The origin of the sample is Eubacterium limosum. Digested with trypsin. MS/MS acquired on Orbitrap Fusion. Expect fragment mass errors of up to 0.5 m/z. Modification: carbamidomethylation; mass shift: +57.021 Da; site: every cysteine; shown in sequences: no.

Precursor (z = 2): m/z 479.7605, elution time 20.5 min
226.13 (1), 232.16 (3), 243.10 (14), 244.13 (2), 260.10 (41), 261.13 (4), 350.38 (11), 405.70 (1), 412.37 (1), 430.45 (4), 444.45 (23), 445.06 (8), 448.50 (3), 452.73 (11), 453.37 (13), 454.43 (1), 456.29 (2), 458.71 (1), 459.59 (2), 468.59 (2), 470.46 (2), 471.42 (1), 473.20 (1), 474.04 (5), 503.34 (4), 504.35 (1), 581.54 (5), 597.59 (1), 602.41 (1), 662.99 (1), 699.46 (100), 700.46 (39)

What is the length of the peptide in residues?
It contains 9 residues.

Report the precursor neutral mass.
Take the m/z, subtract 1.00728, multiply what remains by 2, and you get 957.506 Da.

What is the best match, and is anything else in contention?
  VCPVGAISR | 99%

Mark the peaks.
a2+ (232.16), b2-NH3+ or y5-H2O++ (243.10), b2+ (260.10), y7++ (350.38), y8++ (430.45), b4+ (456.29), y5+ (503.34), y5+ isotope (504.35), y7+ (699.46), y7+ isotope (700.46)

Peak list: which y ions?
y5, y7 and y8.

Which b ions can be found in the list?
b2 and b4.